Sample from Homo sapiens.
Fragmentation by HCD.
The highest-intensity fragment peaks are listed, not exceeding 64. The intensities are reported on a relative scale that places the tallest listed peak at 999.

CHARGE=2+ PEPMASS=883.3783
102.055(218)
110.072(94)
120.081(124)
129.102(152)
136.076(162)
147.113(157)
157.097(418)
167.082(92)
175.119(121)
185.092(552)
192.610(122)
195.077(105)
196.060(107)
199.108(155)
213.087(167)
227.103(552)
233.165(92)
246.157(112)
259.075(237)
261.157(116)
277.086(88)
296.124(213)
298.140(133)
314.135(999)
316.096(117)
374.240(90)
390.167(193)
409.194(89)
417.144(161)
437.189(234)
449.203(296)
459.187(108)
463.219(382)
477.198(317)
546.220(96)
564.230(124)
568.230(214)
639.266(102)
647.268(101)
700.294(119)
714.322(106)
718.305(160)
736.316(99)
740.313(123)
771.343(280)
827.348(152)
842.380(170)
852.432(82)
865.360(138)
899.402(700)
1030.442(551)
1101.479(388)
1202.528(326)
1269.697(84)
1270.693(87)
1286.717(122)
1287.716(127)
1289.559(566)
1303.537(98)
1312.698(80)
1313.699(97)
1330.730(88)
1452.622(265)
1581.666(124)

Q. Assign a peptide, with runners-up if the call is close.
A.
* SPEYSTAMGAGGGHPEAF, probability 0.99

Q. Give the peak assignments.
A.
y4	463.219
y7	714.322
y8	771.343
y9	842.380
y10	899.402
y11	1030.442
y12	1101.479
y13	1202.528
y14	1289.559
y15	1452.622
y16	1581.666
b2	185.092
b3	314.135
b4	477.198
b5	564.230
b7	736.316
b14	1303.537
b2-H2O	167.082
b3-H2O	296.124
b4-H2O	459.187
b5-H2O	546.220
b6-H2O	647.268
b7-H2O	718.305
a2	157.097
a4	449.203
int. PE-CO	199.108
int. PE	227.103
int. PEA	298.140
int. PEY	390.167
imm E	102.055
imm H	110.072
imm F	120.081
imm Y	136.076

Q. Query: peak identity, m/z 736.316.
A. The annotation at m/z 736.316 is b7, which stands for the first 7 residues (SPEYSTA), charge 1+.

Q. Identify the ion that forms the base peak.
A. The signal at m/z 314.135 is annotated b3: the first 3 residues (SPE), charge 1+.

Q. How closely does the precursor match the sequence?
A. Compared with the calculated m/z (883.3780), the error amounts to +0.4 ppm.

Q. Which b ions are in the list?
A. b2, b3, b4, b5, b7 and b14.